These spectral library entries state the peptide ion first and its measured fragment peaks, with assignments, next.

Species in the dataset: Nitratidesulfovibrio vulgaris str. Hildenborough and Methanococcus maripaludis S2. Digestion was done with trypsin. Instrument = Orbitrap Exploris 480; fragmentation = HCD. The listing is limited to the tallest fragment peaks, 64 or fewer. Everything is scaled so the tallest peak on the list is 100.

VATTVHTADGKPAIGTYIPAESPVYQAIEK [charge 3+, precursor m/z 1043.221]
(115.936,5)
(115.948,16)
(115.962,15)
(116.004,6)
(129.103,6) y1-H2O
(136.076,6) imm(Y)
(169.098,12) internal-PA
(175.120,5)
(282.183,6) internal-PAI
(355.200,8) b4-H2O
(385.173,5) internal-PAES
(432.258,6)
(454.267,7) b5-H2O
(460.277,5) y4
(603.313,5) internal-PAIGTY
(609.338,10) b6
(666.350,19) y12++
(681.876,7) b14++
(710.384,9) b7
(712.873,11)
(713.376,13)
(716.403,6)
(751.404,6) y6
(752.405,9) b16-NH3++
(760.909,7) b16++
(781.423,7) b8
(819.941,5)
(828.448,8)
(828.947,11)
(833.438,15) y7-NH3
(833.939,19) b17-NH3++
(842.443,22) b17++
(842.945,31) b17++ M+1
(851.449,6)
(872.419,5)
(884.992,10)
(885.490,16)
(889.983,11) b18-H2O++
(890.482,18) b18-NH3++
(896.451,13) b9
(898.988,29) b18++
(899.486,39) b18++ M+1
(943.454,7)
(947.528,17) y8
(970.503,6)
(1011.527,19)
(1021.494,5)
(1026.577,6)
(1034.547,18) y9
(1034.982,33)
(1035.509,22)
(1037.538,6) precursor-NH3+++
(1056.543,6)
(1081.568,13) b11
(1163.608,5) y10
(1189.630,5)
(1234.630,8) y11
(1260.661,6)
(1325.681,5) b26-H2O++
(1329.193,11)
(1331.691,100) y12
(1444.791,7) y13
(1445.778,9)
(1797.965,5)
Probability: 99%

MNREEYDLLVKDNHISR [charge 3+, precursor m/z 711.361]
(104.053,8) imm(M)
(110.072,5) imm(H)
(129.103,52)
(136.076,9) imm(Y)
(175.120,15) y1
(227.176,3) internal-LL
(228.172,8) internal-VK
(247.076,5)
(262.153,13) y2
(371.188,8) y6++
(375.237,12) y3
(402.195,4) b3
(426.724,7) y7-NH3++
(435.236,47) y7++
(469.689,24) b7++
(484.770,38) y8++
(512.225,5)
(512.311,10)
(512.736,6)
(526.232,17) b8++
(541.313,13) y9++
(580.308,4)
(582.775,7) b9++
(597.854,36) y10++
(609.314,3) y5-NH3
(626.341,41) y5
(660.277,9) b5
(673.369,5)
(699.679,6)
(702.356,3)
(702.866,4)
(705.357,17) precursor-H2O+++
(705.686,47) precursor-NH3+++
(724.343,6) y6-NH3
(736.903,4) y12++
(737.393,3)
(741.367,89) y6
(744.407,5)
(745.387,4)
(753.871,13) b12++
(807.334,3)
(810.888,4) b13++
(823.343,4) b6
(835.932,5)
(836.435,7)
(852.443,9) y7-NH3
(857.468,3)
(865.420,5)
(865.929,9)
(869.463,100) y7
(879.426,10) b14++
(920.412,4)
(935.970,6) b15++
(936.470,8) b15++ M+1
(938.372,97) b7
(951.510,5) y8-NH3
(968.532,61) y8
(979.484,6) b16++
(1051.457,68) b8
(1081.618,11) y9
(1136.541,9) a9
(1164.541,56) b9
(1235.617,10) a10
(1263.609,32) b10
Probability: 99%

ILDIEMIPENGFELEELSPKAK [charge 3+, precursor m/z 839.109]
(120.081,7) imm(F)
(129.102,11) y1-H2O
(136.076,3)
(199.109,5) internal-PE-CO
(199.181,34) a2
(201.124,12) y2-NH3
(215.140,3) internal-IE-CO
(217.137,6)
(218.151,5) y2
(226.156,6) internal-PK
(227.104,8) internal-PE
(227.176,16) b2
(229.119,10) internal-LD
(233.096,3) internal-EM-CO
(243.134,9) internal-IE
(261.091,11) internal-EM
(298.176,4) internal-LSP
(341.146,7) internal-PEN
(342.203,42) b3
(358.162,27) internal-DIE
(374.176,12) internal-IEM
(427.293,6) a4
(443.301,16) y4
(455.288,3) b4
(471.250,10) internal-LDIE
(487.262,3) internal-IEMI
(489.202,21) internal-DIEM
(517.240,4)
(530.331,13) y5
(584.341,6)
(602.286,14)
(643.417,6) y6
(674.270,4)
(715.370,12) b6
(731.881,4)
(772.466,7) y7
(787.377,4)
(828.451,4) b7
(835.425,3) y15-H2O++
(835.925,9) y15-NH3++
(844.434,51) y15++
(844.934,100) y15++ M+1
(900.982,7) y16++
(901.486,30)
(901.975,11)
(966.990,4)
(1014.588,9) y9
(1031.525,6)
(1032.013,4)
(1045.448,3)
(1047.480,3)
(1120.550,3)
(1143.628,8) y10
(1145.588,4)
(1267.618,5)
(1290.679,3)
(1291.707,3)
(1347.717,5) y12
(1461.765,4) y13
(1462.761,6) y13 M+1
(1687.883,13)
(1688.857,24)
(1689.839,13)
(1690.806,4)
Probability: 99%